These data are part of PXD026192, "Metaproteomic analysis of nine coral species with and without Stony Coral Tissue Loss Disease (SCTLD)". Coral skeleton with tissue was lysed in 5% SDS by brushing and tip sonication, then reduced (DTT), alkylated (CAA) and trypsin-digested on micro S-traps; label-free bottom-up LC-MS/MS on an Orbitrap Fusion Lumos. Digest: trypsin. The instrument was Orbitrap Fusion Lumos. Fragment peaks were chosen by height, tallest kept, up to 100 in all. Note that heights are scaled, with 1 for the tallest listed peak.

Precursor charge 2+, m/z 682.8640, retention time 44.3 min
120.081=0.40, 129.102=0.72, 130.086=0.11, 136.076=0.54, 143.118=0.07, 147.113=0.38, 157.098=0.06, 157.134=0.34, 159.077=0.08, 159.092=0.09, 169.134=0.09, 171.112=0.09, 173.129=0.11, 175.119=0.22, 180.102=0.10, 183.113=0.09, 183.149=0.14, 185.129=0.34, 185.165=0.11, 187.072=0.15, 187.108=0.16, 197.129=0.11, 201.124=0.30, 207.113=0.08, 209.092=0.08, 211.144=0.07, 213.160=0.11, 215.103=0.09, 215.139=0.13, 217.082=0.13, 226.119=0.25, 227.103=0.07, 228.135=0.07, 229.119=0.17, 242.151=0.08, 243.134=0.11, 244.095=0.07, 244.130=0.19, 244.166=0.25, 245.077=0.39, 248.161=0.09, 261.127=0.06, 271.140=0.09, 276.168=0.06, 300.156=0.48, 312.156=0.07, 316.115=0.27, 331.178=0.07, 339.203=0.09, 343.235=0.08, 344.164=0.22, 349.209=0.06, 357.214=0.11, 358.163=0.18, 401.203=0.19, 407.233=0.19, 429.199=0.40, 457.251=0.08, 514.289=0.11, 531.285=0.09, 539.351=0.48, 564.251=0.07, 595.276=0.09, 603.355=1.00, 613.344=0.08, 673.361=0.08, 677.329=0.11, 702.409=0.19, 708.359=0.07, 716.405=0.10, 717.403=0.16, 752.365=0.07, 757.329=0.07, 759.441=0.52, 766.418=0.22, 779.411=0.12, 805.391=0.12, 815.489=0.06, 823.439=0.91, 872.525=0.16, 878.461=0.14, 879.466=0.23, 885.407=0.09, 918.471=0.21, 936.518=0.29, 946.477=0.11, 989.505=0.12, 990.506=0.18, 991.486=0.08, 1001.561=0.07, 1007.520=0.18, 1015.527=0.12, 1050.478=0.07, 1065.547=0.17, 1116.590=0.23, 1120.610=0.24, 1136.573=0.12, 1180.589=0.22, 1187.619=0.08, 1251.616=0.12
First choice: IAN[+0.9840]EIGYPVM[+15.9949]IK
Reliability: 0.99
Close rivals: none
Modified residues: deamidation on N3 and oxidation on M10
Molecular formula: C62H101N13O19S
Bonds covered: 9 of 11
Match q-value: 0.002
Peaks accounted for: 147.113 (y1+ +K), 407.233 (y3+ +M[+15.9949]I), 603.355 (y5+ +PV), 766.418 (y6+ +Y), 823.439 (y7+ +G), 936.518 (y8+ +I), 1180.589 (y10+ +N[+0.9840]E), 1251.616 (y11+ +A), 185.129 (b2+ +IA), 300.156 (b3+ +N[+0.9840]), 429.199 (b4+ +E), 129.102 (y1-H2O+), 130.086 (y1-NH3+), 343.235 (y3-CH4SO+), 759.441 (y7-CH4SO+), 872.525 (y8-CH4SO+), 1001.561 (y9-CH4SO+), 1116.590 (y10-CH4SO+), 157.134 (a2+), 401.203 (a4+), 316.115 (internal AN[+0.9840]E), 344.164 (internal PVM[+15.9949]), 358.163 (internal N[+0.9840]EI), 457.251 (internal PVM[+15.9949]I), 136.076 (Y immonium)